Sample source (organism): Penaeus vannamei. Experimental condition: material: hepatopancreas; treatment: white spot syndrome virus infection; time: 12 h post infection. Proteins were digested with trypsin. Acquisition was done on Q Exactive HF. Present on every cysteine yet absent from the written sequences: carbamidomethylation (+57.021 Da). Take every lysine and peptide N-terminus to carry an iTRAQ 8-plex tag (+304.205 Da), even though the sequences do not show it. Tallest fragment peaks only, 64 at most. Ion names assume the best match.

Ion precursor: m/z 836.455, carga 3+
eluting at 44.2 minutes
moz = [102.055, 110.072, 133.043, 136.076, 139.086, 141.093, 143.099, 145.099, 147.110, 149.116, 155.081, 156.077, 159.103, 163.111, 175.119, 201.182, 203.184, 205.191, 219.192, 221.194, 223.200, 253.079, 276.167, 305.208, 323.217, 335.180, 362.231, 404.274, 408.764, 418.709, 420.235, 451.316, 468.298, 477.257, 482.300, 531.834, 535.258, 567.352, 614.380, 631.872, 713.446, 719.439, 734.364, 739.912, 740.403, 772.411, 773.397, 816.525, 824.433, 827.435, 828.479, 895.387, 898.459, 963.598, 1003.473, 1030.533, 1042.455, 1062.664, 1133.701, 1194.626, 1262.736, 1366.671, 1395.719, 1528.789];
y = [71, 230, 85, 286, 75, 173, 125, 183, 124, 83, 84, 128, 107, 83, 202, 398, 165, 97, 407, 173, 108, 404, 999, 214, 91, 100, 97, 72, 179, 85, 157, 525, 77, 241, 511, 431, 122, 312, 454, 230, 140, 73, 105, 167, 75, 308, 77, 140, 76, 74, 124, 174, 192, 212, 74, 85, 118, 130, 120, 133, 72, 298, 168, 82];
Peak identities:
- 451.316: y1 +K
- 614.380: y2 +Y
- 713.446: y3 +V
- 828.479: y4 +D
- 816.525: b4
- 408.764: b4 2+
- 963.598: b5 +F
- 482.300: b5 2+
- 1062.664: b6 +V
- 531.834: b6 2+
- 1133.701: b7 +A
- 567.352: b7 2+
- 1262.736: b8 +E
- 631.872: b8 2+
- 739.912: b10 2+ +TD
- 102.055: Imm-E
- 136.076: Imm-Y
Top candidate: REIIFVAETDSNDVYK
Est. probability: 99%
Formula: C98[13C]14H179N27[15N]2O35; Cleavages seen: 10 of 15; Species: Penaeus vannamei; Precursor neutral mass: 2506.343 Da; Stretches of unproven order: R1-I4, T9-D10, S11-N12